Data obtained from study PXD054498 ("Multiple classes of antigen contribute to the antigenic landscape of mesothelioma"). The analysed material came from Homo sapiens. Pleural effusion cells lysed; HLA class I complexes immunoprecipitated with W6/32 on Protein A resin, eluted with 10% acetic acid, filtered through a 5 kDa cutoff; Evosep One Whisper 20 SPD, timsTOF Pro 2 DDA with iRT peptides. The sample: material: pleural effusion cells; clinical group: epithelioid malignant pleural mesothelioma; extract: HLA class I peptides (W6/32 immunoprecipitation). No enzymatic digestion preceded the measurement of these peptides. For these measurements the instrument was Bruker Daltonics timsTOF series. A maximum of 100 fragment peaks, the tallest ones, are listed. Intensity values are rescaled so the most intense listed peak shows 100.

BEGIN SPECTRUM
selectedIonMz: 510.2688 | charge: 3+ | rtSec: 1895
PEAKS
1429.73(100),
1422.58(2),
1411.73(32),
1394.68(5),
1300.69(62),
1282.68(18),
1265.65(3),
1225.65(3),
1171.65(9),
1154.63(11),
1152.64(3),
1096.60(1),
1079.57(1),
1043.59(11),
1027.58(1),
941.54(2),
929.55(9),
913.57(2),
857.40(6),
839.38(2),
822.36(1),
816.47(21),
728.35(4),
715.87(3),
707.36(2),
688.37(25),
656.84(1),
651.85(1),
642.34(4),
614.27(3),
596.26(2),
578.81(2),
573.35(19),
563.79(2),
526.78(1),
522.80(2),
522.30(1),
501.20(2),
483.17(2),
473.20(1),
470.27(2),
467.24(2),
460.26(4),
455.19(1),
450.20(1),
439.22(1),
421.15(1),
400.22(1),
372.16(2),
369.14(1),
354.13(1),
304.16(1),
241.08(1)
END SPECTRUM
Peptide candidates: {"VEEQNLKDLRVW": "99%"}
Share of listed intensity explained: 83%
Backbone bonds with an ion: 10 of 11
Protein's organism: Homo sapiens
Order not fixed by the main ion series: V11-W12
Ion assignments:
304.16	y2
400.22	y6-NH3++
460.26	y3
522.30	y8++
573.35	y4
642.34	y10-NH3++
688.37	y5
816.47	y6
929.55	y7
1043.59	y8
1154.63	y9-NH3
1171.65	y9
1225.65	b10
1282.68	y10-H2O
1300.69	y10
1411.73	y11-H2O
1429.73	y11